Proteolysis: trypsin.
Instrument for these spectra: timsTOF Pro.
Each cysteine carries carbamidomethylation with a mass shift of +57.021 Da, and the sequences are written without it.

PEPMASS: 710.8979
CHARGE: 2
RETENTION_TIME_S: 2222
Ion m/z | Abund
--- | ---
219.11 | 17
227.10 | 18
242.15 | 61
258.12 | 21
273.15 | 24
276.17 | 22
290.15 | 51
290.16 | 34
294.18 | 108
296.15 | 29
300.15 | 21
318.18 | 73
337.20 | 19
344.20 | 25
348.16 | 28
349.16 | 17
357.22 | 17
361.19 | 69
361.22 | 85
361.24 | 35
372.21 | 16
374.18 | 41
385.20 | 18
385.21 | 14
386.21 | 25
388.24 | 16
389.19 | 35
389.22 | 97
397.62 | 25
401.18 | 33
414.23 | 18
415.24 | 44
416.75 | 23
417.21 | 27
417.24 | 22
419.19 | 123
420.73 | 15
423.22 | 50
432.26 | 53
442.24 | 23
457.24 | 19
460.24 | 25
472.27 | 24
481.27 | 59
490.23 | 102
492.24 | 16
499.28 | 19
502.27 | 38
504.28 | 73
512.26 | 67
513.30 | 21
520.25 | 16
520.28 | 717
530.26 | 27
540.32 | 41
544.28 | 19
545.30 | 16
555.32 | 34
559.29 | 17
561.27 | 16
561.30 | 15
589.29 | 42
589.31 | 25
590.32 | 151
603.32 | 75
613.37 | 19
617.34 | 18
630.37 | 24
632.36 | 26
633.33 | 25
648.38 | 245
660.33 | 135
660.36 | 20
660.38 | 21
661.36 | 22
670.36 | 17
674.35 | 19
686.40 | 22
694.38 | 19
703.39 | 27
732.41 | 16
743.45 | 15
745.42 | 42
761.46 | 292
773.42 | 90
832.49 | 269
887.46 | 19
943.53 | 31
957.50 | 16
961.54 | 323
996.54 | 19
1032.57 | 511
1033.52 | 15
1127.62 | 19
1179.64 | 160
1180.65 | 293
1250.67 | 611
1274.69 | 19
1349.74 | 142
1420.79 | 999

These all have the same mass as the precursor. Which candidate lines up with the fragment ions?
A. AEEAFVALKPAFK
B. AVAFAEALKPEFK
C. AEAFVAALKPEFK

Pick B, AVAFAEALKPEFK.

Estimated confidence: 0.99
Ion assignments:
- 1420.79: prec
- 520.28: y4
- 1250.67: y11
- 1032.57: y9
- 961.54: y8
- 761.46: y6
- 832.49: y7
- 648.38: y5
- 1179.64: y10
- 590.32: y10^2+
- 1349.74: y12
- 660.33: b7
- 419.19: internal AFAE
- 294.18: y2
- 389.22: b4
- 773.42: b8
- 361.22: a4
- 318.18: internal VAF
- 242.15: b3
- 481.27: y8^2+
- 290.15: internal AFA
- 423.22: y3
- 589.29: b6
- 745.42: a8
- 502.27: y4-H2O
- 943.53: y8-H2O
- 630.37: y5-H2O
- 472.27: y8-H2O^2+
- 442.24: b5-H2O
- 416.75: y7^2+
- 276.17: y2-H2O
- 1127.62: b11
- 1274.69: b12
- 227.10: internal PE
- 617.34: y11-NH3^2+
- 561.30: a6
- 743.45: y6-H2O